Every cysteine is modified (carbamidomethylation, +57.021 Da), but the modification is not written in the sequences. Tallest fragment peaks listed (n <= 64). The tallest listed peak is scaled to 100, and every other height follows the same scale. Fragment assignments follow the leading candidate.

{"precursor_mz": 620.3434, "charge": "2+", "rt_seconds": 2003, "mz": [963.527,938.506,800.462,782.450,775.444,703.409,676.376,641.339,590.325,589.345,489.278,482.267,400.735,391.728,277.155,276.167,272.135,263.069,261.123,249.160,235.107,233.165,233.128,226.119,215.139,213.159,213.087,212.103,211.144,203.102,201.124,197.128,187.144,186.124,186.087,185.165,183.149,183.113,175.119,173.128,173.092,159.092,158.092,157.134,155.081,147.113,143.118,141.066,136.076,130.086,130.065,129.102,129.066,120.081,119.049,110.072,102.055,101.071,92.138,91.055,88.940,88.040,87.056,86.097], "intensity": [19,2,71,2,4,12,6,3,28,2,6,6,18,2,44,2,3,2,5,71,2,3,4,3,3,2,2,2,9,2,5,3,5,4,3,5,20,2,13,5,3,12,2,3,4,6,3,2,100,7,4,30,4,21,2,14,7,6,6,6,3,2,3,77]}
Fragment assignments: 175.12 (y1), 489.28 (y4), 590.33 (y5), 703.41 (y6), 800.46 (y7), 400.74 (y7²⁺), 963.53 (y8), 482.27 (y8²⁺), 277.16 (b2), 158.09 (y1-NH3), 272.14 (y2-NH3), 782.45 (y7-H2O), 391.73 (y7-H2O²⁺), 249.16 (a2), 173.13 (SL-CO internal), 183.11 (SL-H2O internal), 183.15 (PI-CO internal), 187.14 (IT-CO internal), 197.13 (IT-H2O internal), 201.12 (SL internal), 211.14 (PI internal), 215.14 (IT internal), 233.13 (YP-CO internal), 261.12 (YP internal), 86.10 (Imm-L/I), 87.06 (Imm-N), 136.08 (Imm-Y)
Suggested sequence: LYYPITSLNR (secure, 99%)
Chemical formula: C58H90N14O16
Matched intensity: 73%
Bonds covered: 6 of 9
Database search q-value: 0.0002
From protein: Uncharacterized protein (RIL182_00367, C7GFV0)
Species: Roseburia intestinalis
Precursor neutral mass: 1238.672 Da
Probable second peptide in the scan: AGATYVSPFLGR (2+), giving 129.07 (b2), 589.35 (y5), 676.38 (y6), 775.44 (y7), 938.51 (y8)

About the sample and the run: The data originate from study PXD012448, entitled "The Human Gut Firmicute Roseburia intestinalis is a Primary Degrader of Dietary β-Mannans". Taxonomy: Roseburia intestinalis L1-82. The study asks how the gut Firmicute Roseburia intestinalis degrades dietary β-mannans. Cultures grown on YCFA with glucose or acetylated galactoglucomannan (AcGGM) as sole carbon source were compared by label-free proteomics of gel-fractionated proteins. Recorded for this sample: strain: L1-82; genome: PRJNA30005; medium: YCFA with 0.5% acetylated galactoglucomannan; time: mid-exponential phase. The sample was digested using trypsin. Data were collected with HCD fragmentation on Q Exactive.